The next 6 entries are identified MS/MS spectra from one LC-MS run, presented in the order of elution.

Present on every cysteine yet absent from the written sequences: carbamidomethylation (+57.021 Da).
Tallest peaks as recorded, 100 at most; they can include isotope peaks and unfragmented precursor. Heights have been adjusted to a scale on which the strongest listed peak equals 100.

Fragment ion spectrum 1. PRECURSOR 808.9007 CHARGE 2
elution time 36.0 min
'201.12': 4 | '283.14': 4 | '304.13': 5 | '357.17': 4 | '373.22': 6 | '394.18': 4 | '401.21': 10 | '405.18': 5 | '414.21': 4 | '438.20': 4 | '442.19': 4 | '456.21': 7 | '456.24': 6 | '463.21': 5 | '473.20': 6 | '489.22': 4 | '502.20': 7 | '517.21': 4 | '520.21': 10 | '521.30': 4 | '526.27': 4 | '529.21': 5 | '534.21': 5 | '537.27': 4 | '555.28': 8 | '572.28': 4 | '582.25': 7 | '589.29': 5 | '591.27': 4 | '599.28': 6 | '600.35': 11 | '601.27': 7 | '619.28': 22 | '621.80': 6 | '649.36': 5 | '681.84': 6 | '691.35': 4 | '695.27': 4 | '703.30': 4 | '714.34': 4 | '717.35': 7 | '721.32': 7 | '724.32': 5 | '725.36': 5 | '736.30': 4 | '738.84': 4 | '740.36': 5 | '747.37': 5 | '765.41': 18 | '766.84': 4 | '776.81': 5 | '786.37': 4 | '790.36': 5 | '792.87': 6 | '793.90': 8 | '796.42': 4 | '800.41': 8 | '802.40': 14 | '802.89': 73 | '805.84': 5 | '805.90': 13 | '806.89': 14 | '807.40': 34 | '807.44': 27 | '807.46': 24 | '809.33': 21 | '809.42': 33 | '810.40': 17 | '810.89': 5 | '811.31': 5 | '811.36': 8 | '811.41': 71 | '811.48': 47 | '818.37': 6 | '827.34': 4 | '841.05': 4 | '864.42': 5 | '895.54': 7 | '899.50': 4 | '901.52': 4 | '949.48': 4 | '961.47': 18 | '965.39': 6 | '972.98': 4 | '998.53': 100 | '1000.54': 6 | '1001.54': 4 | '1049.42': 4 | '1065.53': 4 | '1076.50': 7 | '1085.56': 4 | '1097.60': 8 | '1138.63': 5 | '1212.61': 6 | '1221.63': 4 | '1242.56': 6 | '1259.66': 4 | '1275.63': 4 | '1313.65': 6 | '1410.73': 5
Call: GM(ox)VTDVPETAPNLTR, probability 90%
Peak assignments: y5+ = 600.35, y9+ = 998.53, y10+ = 1097.60, y11+ = 1212.61, y12+ = 1313.65, b3+ = 304.13, b4+ = 405.18, b5+ = 520.21, b6+ = 619.28, b5-CH4SO+ = 456.21, b5-H2O+ = 502.20, b6-CH4SO+ = 555.28, b6-H2O+ = 601.27, internal APN = 283.14

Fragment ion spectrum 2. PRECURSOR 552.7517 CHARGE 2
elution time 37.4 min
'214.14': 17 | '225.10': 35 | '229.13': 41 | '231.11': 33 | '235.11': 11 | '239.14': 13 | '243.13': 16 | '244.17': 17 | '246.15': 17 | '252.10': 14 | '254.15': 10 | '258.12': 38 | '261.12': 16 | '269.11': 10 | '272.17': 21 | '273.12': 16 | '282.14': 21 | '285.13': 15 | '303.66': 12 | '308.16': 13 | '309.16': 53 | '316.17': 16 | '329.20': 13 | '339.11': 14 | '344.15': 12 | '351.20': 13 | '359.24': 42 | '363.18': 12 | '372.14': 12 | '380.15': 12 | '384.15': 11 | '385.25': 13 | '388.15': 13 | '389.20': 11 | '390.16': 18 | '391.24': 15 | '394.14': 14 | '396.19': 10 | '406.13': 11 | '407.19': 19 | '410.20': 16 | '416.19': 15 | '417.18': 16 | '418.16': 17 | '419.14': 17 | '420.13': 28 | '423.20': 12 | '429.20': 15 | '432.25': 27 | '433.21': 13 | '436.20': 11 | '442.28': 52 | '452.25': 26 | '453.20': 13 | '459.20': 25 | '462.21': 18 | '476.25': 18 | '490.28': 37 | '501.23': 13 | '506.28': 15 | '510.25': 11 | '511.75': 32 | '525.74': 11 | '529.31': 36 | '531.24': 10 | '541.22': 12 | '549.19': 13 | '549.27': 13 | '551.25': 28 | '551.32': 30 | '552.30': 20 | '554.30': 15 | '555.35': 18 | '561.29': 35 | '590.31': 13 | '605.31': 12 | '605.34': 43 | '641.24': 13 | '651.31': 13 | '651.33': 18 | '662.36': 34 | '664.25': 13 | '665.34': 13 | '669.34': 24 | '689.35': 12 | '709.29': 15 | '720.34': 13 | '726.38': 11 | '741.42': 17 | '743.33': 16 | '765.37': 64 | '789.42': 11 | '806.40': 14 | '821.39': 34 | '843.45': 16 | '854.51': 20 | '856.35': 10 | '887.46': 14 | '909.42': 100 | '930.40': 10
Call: QFCYM(ox)IAR, probability 90%
Peak assignments: y2+ = 246.15, y3+ = 359.24, y4+ = 506.28, y5+ = 669.34, y2-NH3+ = 229.13, y4-CH4SO+ = 442.28, y5-CH4SO+ = 605.34, y6-CH4SO+ = 765.37, b2-H2O+ = 258.12, b3-H2O+ = 418.16, b3-NH3+ = 419.14

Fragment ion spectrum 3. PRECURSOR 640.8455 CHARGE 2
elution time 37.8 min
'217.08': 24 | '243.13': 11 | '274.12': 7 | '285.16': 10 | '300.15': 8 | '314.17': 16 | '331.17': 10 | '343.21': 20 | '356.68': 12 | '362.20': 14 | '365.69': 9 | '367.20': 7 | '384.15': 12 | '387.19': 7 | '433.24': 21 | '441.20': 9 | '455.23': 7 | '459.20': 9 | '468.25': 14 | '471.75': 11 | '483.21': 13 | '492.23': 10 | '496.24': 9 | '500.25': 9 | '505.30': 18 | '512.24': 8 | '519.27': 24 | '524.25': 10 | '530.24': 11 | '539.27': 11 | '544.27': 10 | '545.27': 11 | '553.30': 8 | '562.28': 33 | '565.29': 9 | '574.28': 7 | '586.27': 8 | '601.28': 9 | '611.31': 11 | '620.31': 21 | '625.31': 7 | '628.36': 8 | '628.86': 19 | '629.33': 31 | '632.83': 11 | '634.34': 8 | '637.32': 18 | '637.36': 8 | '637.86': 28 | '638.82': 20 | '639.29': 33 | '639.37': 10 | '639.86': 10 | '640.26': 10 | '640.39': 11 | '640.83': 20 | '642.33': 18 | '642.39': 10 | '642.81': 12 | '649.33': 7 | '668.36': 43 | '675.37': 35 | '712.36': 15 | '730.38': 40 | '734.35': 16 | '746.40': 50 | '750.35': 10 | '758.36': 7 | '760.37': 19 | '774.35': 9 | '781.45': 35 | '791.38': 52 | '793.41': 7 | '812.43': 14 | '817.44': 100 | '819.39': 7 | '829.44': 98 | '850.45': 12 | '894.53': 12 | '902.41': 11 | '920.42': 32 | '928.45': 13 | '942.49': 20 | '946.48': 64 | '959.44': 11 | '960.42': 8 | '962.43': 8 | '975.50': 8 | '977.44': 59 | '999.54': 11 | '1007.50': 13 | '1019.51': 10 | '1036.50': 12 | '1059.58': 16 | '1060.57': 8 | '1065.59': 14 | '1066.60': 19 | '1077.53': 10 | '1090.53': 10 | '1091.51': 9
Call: NTGNLLYSVATK, probability 90%
Peak assignments: y5+ = 505.30, y6+ = 668.36, y7+ = 781.45, y8+ = 894.53, y10+ = 1065.59, b5+ = 500.25
Probable co-eluting peptide: KGASVADTVIGEGNTSAWR, charge 3, m/z 640.33; its peaks: y4+ = 519.27, y5+ = 620.31, b7+ = 629.33, b8+ = 730.38, y7+ = 791.38, b9+ = 829.44, y8+ = 920.42, y9+ = 977.44, b11+ = 999.54, y10+ = 1090.53

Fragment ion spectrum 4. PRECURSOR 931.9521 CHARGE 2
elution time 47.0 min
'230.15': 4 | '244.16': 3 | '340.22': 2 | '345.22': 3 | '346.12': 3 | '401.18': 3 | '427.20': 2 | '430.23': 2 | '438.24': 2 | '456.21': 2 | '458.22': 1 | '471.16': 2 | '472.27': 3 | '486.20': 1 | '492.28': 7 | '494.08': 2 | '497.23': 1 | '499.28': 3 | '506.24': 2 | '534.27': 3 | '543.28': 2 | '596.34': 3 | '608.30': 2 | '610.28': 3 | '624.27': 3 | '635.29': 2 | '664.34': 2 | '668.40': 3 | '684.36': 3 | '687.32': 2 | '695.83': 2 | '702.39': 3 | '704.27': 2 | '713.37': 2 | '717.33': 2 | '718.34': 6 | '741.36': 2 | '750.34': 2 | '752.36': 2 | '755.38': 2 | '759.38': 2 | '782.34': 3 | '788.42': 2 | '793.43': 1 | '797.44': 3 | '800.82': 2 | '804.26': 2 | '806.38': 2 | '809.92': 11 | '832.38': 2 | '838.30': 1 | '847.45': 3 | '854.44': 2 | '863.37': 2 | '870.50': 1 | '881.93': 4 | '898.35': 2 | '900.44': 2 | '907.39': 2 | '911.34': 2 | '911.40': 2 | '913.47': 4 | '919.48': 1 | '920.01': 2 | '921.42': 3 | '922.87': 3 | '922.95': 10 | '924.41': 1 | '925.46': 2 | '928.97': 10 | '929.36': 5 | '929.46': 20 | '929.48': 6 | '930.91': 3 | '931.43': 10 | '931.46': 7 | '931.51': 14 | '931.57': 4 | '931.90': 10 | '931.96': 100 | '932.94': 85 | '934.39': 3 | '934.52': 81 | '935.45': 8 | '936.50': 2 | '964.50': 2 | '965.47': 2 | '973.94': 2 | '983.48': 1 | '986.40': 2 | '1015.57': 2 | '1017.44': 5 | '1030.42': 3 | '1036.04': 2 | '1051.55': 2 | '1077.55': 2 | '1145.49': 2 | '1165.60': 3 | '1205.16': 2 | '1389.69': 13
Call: EDTKPIIMQSADDIMR, probability 90%
Peak assignments: y4+ = 534.27, y12+ = 1389.69, y13++ = 759.38, y14++ = 809.92, b3+ = 346.12, b6+ = 684.36, b7+ = 797.44, b4-H2O+ = 456.21, parent-H2O++ = 922.95, parent++ = 931.96

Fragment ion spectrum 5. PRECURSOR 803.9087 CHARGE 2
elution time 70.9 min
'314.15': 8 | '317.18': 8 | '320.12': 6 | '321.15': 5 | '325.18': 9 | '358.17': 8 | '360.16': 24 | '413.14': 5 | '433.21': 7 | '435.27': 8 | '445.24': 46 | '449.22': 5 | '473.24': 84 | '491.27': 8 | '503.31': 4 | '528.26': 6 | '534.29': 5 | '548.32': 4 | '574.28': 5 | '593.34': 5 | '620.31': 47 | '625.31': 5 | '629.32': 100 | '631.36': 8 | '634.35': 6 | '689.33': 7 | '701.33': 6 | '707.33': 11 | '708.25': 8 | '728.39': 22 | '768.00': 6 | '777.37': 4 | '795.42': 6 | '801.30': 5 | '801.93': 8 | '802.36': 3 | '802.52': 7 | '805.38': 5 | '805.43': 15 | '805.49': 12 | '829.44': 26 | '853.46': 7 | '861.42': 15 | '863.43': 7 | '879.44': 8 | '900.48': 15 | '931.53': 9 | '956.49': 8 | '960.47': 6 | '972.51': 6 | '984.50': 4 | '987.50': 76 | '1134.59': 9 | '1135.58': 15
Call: (pyro)-QTFLFSATVPEEVR, probability 99%
Peak assignments: y5+ = 629.32, y6+ = 728.39, y7+ = 829.44, y8+ = 900.48, y9+ = 987.50, y10+ = 1134.59, b3+ = 360.16, b4+ = 473.24, b5+ = 620.31, b6+ = 707.33, b8+ = 879.44, b6-H2O+ = 689.33, b8-H2O+ = 861.42, b9-H2O+ = 960.47, a4+ = 445.24

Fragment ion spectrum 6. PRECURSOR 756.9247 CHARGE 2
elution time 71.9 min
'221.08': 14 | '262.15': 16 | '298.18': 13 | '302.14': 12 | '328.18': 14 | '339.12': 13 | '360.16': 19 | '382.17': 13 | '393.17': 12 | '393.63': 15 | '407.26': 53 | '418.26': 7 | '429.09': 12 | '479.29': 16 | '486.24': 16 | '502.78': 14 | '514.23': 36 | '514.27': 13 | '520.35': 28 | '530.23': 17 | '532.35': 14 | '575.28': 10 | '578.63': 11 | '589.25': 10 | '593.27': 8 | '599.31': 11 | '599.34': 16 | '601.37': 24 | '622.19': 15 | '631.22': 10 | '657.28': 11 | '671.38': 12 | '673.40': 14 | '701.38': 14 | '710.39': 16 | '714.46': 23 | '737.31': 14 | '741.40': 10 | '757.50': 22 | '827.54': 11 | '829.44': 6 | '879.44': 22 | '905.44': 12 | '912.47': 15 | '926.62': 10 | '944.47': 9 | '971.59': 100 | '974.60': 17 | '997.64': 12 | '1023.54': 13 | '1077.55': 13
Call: ATPDMAVILLEIAR, probability 90%
Peak assignments: y5+ = 601.37, y6+ = 714.46, y7+ = 827.54, y8+ = 926.62, y9+ = 997.64, b9+ = 912.47

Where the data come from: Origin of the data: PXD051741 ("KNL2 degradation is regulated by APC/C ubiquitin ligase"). Source species: Arabidopsis thaliana. Recorded for this sample: extract: IgG bead affinity purification, in-gel tryptic digest. Protein cleavage by trypsin. The measurements were made on maXis.